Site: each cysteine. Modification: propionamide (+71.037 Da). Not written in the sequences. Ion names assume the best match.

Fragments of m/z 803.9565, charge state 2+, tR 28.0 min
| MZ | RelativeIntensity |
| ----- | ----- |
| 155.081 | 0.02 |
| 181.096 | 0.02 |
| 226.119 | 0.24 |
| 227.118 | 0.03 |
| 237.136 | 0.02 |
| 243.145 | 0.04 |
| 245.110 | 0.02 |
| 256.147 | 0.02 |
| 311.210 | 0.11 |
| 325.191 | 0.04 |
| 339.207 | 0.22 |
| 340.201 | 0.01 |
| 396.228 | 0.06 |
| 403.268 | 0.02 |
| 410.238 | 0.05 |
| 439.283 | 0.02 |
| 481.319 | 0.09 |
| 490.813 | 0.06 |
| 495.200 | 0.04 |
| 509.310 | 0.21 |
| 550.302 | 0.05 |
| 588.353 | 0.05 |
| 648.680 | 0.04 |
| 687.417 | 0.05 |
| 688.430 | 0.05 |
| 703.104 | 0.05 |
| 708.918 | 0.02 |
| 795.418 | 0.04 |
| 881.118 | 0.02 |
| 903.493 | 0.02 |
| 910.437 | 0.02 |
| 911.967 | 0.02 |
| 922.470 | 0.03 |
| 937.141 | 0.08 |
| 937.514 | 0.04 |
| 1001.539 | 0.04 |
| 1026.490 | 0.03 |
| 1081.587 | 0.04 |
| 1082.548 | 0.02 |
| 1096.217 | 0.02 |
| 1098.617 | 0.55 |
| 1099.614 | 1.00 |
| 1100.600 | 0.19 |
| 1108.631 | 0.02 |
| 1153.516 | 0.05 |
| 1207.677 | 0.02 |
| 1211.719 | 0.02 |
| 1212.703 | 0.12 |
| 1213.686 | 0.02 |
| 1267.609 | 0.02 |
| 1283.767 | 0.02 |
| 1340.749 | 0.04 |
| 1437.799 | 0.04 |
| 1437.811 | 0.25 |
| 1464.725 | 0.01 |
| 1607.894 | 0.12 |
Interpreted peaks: y5 588.353 | y6 +V 687.417 | y9 +PWQ 1098.617 | y10 +I 1211.719 | b4 325.191 | b5 +A 396.228 | b6 +I 509.310 | y9-NH3 1081.587 | b9-NH3 903.493 | a6 481.319 | internal-APG 226.119 | internal-PGAI 339.207
Candidates, best first:
* VAPGAIPWQVSVQVR [90%]
Chemical formula: C74H119N21O19; Calculated monoisotopic mass: 1605.8991 Da; Precursor error: -0.4 ppm; Order not fixed by the main ion series: V1-G4, P7-Q9, S11-R15

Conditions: Taxon: Dicentrarchus labrax. Recorded for this sample: run type: pooled QC. Enzyme used for proteolysis: trypsin. Mass spectrometer used: TripleTOF 5600.